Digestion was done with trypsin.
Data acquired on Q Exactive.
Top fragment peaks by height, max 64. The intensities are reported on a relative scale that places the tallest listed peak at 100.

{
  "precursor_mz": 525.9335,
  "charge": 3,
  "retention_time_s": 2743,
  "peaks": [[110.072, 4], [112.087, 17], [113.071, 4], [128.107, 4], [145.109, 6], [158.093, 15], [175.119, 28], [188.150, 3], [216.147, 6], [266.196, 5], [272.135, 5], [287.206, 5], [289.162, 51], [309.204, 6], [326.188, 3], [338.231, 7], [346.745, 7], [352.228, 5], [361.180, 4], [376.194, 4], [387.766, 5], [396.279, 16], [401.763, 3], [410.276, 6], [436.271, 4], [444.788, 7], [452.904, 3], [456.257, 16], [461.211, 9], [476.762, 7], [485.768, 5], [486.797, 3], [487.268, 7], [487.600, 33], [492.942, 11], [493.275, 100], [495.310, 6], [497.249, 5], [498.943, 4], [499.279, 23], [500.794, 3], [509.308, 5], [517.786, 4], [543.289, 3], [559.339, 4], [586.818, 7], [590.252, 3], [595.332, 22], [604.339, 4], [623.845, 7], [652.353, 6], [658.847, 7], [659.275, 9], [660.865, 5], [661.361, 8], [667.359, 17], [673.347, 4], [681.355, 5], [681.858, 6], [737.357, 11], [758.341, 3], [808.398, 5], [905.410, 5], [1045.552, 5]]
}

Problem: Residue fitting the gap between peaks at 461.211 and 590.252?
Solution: Peak-to-peak difference 129.041; matches glutamate (E), residue mass 129.043.

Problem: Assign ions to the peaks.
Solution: immonium R-NH3 = 112.087, intact tag = 145.109, y1-NH3+ = 158.093, y1+ = 175.119, y3-NH3+ = 272.135, b2++ = 287.206, y3+ = 289.162, b3-NH3++ = 352.228, b4-NH3++ = 401.763, b4++ = 410.276, b5-H3PO4++ = 444.788, y5+ = 461.211, p-H3PO4+++ = 493.275, b6-H3PO4++ = 509.308, y6+ = 590.252, b8-H3PO4++ = 595.332, b9-H3PO4++ = 623.845, b10-H3PO4++ = 652.353, y7-H3PO4+ = 659.275, y8-H3PO4+ = 758.341, y9-H3PO4+ = 905.410

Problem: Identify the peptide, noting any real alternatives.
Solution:
  (+144.10)-K(+144.10)RFVS(+79.97)EGDGGR (0.99)